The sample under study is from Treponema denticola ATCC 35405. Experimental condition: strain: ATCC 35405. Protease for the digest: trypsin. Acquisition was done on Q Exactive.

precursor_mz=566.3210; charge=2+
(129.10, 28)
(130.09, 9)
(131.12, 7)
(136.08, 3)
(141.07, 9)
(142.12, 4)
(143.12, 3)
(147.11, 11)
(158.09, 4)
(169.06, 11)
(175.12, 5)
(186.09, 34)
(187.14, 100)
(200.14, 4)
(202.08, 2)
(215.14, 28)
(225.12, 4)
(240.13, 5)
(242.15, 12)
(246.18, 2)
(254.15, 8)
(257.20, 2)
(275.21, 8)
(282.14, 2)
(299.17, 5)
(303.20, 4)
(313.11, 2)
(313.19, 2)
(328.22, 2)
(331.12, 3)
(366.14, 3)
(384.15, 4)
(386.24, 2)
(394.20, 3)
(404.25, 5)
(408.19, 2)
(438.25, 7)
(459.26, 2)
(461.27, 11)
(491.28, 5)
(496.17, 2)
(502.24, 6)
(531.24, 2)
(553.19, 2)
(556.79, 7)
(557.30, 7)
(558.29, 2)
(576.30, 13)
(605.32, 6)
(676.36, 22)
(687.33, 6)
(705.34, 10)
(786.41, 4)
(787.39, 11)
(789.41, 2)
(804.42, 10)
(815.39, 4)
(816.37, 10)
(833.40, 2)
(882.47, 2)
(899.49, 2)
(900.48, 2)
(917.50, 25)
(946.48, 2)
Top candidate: TILQANSEKK - confident, 99%
Modified residues: none; Calculated monoisotopic mass: 1130.6295 Da; Matched intensity: 66%; Cleavages seen: 8 of 9; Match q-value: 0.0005; Protein: Methyl-accepting chemotaxis protein (TDE_0072, Q73RL6); Protein's organism: Treponema denticola; Neutral mass: 1130.627 Da
Peaks accounted for: y1-H2O at 129.10, y1-NH3 at 130.09, y1 at 147.11, internal AN-CO at 158.09, internal AN at 186.09, a2 at 187.14, internal NS at 202.08, b2 at 215.14, internal LQ at 242.15, y2-H2O at 257.20, y2 at 275.21, internal NSE-H2O at 313.11, internal LQA at 313.19, b3 at 328.22, internal NSE at 331.12, y3-H2O at 386.24, y7-NH3^2+ at 394.20, y3 at 404.25, y8^2+ at 459.26, y4 at 491.28, y5 at 605.32, y6 at 676.36, y7-H2O at 786.41, y7-NH3 at 787.39, y7 at 804.42, y8-H2O at 899.49, y8-NH3 at 900.48, y8 at 917.50